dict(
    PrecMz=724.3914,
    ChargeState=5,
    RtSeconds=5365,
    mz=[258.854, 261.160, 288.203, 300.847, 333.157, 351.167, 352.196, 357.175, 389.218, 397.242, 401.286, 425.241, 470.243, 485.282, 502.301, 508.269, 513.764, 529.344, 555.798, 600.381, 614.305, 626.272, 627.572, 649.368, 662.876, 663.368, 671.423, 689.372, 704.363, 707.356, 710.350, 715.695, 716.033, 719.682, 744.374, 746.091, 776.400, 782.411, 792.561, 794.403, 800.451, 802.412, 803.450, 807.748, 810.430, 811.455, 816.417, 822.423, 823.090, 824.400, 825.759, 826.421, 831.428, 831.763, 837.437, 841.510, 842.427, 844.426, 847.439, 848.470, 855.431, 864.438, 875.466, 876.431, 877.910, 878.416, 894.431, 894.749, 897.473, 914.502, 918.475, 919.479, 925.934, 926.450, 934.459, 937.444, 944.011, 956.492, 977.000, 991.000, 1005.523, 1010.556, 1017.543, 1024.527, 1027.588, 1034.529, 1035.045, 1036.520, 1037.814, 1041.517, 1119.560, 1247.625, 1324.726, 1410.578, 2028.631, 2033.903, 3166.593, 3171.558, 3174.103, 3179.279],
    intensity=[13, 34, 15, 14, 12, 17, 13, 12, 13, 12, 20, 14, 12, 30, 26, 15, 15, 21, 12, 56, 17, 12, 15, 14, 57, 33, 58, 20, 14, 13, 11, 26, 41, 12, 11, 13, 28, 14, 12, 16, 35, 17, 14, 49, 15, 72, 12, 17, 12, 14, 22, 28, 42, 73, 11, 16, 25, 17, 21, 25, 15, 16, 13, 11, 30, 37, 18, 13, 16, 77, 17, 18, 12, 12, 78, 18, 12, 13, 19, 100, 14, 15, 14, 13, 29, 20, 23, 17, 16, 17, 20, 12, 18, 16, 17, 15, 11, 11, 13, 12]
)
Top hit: ANQTKEGLPVALDKHILGFDTGDAVLNEAAQILR
Estimated confidence: good
Formula: C159H261N45O51
Monoisotopic mass: 3616.9213 Da
Intensity explained: 26%
Bond coverage: 12 of 33
Source protein: RNA transcription, translation and transport factor protein (RTRAF, Q9Y224)
Organism: Homo sapiens
Measured neutral mass: 3616.921 Da
Fragment matches: {"288.203": "y2", "357.175": "internal LNE", "401.286": "y3", "470.243": "b9^2", "529.344": "y4", "600.381": "y5", "671.423": "y6", "800.451": "y7", "807.748": "b23^3", "831.428": "b24^3", "831.763": "b24^3+i", "842.427": "b8", "864.438": "b25^3", "897.473": "y8-17", "914.502": "y8", "1010.556": "y9-17", "1027.588": "y9"}

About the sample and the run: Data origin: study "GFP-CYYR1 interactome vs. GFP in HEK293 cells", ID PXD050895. The sample was obtained from Homo sapiens. Digestion was done with trypsin. Tandem mass spectra were obtained on Q Exactive HF-X by means of HCD fragmentation.